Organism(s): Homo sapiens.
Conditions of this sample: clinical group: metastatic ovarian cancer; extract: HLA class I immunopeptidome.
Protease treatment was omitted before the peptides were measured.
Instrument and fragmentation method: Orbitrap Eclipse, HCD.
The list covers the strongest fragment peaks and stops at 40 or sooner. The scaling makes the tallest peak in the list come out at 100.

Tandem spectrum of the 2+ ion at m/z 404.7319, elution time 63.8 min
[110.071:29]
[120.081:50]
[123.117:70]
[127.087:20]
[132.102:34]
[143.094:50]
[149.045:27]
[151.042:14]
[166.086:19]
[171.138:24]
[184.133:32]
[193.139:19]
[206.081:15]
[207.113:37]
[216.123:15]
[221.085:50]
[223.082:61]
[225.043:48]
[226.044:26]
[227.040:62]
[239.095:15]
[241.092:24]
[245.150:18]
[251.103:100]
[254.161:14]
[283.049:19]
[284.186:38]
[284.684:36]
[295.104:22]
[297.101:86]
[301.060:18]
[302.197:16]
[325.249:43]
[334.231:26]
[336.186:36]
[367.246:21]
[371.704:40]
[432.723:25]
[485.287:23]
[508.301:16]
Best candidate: GPPPVASAL
ID confidence: 60%
Measured neutral mass: 807.449 Da
Fragment matches: y1 132.102 | a2 127.087